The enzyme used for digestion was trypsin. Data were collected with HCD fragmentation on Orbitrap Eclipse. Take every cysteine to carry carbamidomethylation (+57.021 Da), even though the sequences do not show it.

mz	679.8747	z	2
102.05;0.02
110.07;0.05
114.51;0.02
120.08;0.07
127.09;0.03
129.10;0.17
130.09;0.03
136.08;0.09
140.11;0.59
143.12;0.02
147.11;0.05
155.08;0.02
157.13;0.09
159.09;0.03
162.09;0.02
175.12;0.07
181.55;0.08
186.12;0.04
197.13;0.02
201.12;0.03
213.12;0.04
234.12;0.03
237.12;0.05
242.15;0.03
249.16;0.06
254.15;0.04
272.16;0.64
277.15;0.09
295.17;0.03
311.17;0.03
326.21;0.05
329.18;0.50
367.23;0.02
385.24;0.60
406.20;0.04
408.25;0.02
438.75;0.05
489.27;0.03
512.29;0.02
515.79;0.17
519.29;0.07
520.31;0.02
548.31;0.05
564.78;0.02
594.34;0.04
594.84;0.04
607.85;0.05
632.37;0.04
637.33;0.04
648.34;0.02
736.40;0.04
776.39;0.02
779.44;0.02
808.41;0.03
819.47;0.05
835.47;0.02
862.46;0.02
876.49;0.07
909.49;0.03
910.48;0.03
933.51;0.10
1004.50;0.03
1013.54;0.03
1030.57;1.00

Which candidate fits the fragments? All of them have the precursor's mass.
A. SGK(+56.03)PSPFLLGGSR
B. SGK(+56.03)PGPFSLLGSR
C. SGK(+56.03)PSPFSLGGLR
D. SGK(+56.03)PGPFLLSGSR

Option: D; peptide: SGK(+56.03)PGPFLLSGSR. Matched b and y ions: 7 for A, 10 for B, 6 for C and 12 for D.

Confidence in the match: highly likely
Annotation: 175.12 is y1, 406.20 is y4, 519.29 is y5, 632.37 is y6, 779.44 is y7, 876.49 is y8, 438.75 is y8^2, 933.51 is y9, 1030.57 is y10, 515.79 is y10^2, 607.85 is y11^2, 329.18 is b3, 1013.54 is y10-NH3, 311.17 is b3-H2O, 512.29 is PGPFL internal, 120.08 is immonium F